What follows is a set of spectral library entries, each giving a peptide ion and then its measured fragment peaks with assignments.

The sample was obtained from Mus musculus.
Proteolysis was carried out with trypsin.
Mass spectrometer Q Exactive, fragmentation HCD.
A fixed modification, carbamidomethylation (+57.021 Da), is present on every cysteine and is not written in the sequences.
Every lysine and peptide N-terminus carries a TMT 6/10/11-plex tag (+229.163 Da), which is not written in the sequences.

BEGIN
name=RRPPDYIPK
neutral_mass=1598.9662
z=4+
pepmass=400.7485
             Peak m/z    Relative intensity            Annotation
-----------------------------------------------------------------
             110.0714                    91
             136.0754                    51                imm(Y)
             175.1186                    29
             230.1698                   151            intact tag
             236.8318                    19
             237.1673                   121                  y2++
             248.1803                    56
             250.6784                    25
             251.8392                    42
             260.5110                   230
             263.1763                    29              b2-NH3++
             271.6891                    15                  b2++
             272.1706                    14
             284.1713                    37
             284.5058                   999                 b5+++
             310.1390                    14          PPD internal
             311.7024                    33              b3-NH3++
             338.8603                    33                 b6+++
             367.2229                    21
             368.7112                    39
             368.7420                    27                  b4++
             375.2716                    14
             376.2750                   273                   y1+
             377.2548                    63
             381.7496                    47
             390.2629                   103
             405.2445                    22
             417.2512                    21              b5-H2O++
             417.7419                   251              b5-NH3++
             425.7539                    30
             426.2551                   650                  b5++
             472.3251                    18
             473.3276                   485                   y2+
             485.2759                    14
             493.7893                    30
             499.2737                    32              b6-NH3++
             507.7866                    93                  b6++
             541.8176                    15
             550.3314                    43
             714.4362                    12
END
Estimated confidence: very high, 98%